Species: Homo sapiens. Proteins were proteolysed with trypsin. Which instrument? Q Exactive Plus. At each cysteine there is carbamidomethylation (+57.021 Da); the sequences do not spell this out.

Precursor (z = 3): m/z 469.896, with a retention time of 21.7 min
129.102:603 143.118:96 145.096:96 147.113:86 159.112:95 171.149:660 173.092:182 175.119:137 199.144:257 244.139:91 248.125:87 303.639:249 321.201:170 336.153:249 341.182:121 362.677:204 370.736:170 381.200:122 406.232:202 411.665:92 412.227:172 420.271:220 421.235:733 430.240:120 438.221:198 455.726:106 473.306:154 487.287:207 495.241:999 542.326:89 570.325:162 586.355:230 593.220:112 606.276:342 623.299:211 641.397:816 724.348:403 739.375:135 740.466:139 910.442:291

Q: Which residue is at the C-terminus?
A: That is arginine (R).

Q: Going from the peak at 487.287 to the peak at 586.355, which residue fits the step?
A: The distance between the peaks is 99.068, which fits the residue mass of valine (V), 99.068.

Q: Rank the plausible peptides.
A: KTAVSVTQGGHS[Phospho]R
ID confidence: high
Runners-up: none in contention

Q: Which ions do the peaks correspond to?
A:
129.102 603 none
143.118 96 none
145.096 96 none
147.113 86 none
159.112 95 none
171.149 660 none
173.092 182 none
175.119 137 y1+
199.144 257 none
244.139 91 y2-H3PO4+
248.125 87 y5-H3PO4++
303.639 249 none
321.201 170 none
336.153 249 none
341.182 121 none
362.677 204 y7-H3PO4++
370.736 170 none
381.200 122 y3-H3PO4+
406.232 202 none
411.665 92 y7++
412.227 172 none
420.271 220 none
421.235 733 none
430.240 120 none
438.221 198 y4-H3PO4+
455.726 106 y9-H3PO4++
473.306 154 none
487.287 207 b5+
495.241 999 y5-H3PO4+
542.326 89 none
570.325 162 none
586.355 230 b6+
593.220 112 y5+
606.276 342 none
623.299 211 y6-H3PO4+
641.397 816 none
724.348 403 y7-H3PO4+
739.375 135 none
740.466 139 none
910.442 291 y9-H3PO4+

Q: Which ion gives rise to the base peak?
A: Ion y5-H3PO4+ is the peak at m/z 495.241: the last 5 residues (GGHSR), charge 1+ after loss of phosphoric acid.

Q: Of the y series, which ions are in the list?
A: y1, y5 and y7.

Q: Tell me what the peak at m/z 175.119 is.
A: m/z 175.119, ion y1+, the last residue (R), charge 1+.